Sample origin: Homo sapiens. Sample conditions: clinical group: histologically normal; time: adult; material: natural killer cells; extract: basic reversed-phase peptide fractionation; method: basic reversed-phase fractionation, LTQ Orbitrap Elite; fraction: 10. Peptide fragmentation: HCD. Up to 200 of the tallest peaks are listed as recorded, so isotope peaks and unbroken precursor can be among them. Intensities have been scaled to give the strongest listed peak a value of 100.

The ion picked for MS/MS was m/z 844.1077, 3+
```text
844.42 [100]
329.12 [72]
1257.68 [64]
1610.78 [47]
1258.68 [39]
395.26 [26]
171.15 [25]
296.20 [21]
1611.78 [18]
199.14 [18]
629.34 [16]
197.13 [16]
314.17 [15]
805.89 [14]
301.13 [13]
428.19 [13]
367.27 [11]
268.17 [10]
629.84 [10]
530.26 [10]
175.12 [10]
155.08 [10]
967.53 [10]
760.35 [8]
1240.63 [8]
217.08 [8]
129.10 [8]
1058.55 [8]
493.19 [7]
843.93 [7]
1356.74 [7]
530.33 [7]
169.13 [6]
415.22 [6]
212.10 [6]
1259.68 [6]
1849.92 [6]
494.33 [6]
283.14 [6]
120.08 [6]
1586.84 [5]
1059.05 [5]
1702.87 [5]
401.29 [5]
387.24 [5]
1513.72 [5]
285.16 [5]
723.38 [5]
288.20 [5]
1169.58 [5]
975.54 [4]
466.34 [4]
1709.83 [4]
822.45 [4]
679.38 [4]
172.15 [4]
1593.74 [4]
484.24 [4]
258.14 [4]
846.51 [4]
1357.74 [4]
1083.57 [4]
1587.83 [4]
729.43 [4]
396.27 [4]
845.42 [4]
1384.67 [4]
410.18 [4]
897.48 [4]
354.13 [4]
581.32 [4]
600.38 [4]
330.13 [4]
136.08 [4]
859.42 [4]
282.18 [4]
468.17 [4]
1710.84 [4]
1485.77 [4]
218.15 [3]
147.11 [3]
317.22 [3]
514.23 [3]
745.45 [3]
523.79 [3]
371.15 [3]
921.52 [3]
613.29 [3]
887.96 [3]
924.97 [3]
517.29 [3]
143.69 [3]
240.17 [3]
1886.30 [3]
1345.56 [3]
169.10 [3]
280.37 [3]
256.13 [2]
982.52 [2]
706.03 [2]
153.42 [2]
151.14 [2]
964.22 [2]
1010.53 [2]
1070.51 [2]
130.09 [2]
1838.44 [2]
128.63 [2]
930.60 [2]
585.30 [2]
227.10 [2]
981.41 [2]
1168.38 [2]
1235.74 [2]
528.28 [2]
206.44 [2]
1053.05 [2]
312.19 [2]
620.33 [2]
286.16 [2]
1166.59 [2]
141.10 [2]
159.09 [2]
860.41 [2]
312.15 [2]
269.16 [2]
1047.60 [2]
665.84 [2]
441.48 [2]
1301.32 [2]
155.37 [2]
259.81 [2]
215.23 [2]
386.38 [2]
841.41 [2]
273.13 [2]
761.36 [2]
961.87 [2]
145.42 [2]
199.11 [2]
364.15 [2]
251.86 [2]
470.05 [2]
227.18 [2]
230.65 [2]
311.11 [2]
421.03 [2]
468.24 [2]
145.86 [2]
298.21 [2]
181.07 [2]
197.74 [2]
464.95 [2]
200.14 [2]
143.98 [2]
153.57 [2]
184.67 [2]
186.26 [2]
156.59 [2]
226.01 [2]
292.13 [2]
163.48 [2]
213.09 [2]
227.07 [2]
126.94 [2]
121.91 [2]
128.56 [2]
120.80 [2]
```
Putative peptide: VVDTPGIFDTEVPNAETSKEIIR, 0.99
Modifications: none
Formula: C111H180N28O39
Bond coverage: 16 of 22
Protein match: GTPase IMAP family member 4 (GIMAP4, Q9NUV9)
Position in protein: 83-105
Protein's organism: Homo sapiens
Observed mass: 2529.301 Da
Order not fixed by the main ion series: P5-I7, F8-D9, P13-N14, S18-K19
Ions assigned:
imm F: 120.08
a2: 171.15
a2 M+1: 172.15
y1: 175.12
b2: 199.14
internal TPG: 256.13
internal PGI: 268.17
internal PNA: 283.14
y2: 288.20
b3: 314.17
internal FDT: 364.15
internal DTPG: 371.15
y3: 401.29
b4: 415.22
internal FDTE: 493.19
y9^2: 523.79
internal PGIFD: 530.26
y4: 530.33
y11-H2O^2: 620.33
y11^2: 629.34
y11^2 M+1: 629.84
y6: 745.45
y7: 846.51
y16^2: 924.97
y8: 975.54
y19^2: 1058.55
y19^2 M+1: 1059.05
y21^2: 1166.59
b22-H2O^2: 1169.58
y11: 1257.68
y11 M+1: 1258.68
y11 M+2: 1259.68
y12: 1356.74
y12 M+1: 1357.74
y13: 1485.77
y14: 1586.84
y14 M+1: 1587.83